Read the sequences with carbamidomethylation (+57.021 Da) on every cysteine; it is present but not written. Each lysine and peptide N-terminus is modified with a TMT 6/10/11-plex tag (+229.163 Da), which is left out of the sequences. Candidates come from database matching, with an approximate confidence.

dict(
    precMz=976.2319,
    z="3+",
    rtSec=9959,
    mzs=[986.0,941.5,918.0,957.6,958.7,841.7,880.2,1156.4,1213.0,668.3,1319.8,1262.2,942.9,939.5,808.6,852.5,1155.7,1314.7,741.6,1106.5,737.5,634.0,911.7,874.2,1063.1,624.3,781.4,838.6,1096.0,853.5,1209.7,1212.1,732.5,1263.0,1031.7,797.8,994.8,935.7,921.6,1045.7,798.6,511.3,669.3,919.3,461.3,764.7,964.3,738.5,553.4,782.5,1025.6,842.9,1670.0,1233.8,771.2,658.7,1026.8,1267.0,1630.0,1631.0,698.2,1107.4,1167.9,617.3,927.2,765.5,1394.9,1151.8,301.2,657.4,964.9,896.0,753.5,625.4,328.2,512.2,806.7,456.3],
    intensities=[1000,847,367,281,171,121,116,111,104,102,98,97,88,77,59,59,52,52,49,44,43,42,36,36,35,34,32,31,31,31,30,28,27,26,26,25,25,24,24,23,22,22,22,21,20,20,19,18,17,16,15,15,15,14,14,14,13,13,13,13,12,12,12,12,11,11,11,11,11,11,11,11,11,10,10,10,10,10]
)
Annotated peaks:
986.0  b14^2
957.6  y10
958.7  y10 M+1
880.2  y15^2
1262.2  b20^2
1155.7  b18^2
1314.7  y11
741.6  b12^2
737.5  b5
624.3  b4
838.6  b6
1212.1  b19^2
732.5  b12-H2O^2
797.8  b13-H2O^2
994.8  y17^2
921.6  b7-H2O
511.3  b3
738.5  b5 M+1
625.4  b4 M+1
Proposed peptide: APILITTPMVQSMKPGSVIVDLAS
Certainty: 99%
Next best: nothing close
Modifications: only the fixed ones | Theoretical neutral mass: 2925.6689 Da | Precursor mass error: +1.7 ppm | Intensity explained: 42% | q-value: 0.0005 | Species: Paratrimastix pyriformis | Specificity: one end was not made by the enzyme

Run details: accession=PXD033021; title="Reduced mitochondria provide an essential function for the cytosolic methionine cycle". The sample under study is from Paratrimastix pyriformis. The sample: material: cells; tmt channels: differential centrifugation subcellular fractions (LOPIT). enzyme=trypsin. Tandem mass spectra were obtained on Orbitrap Fusion by means of CID fragmentation. Fragment masses are of low resolution, good to about 0.5 m/z.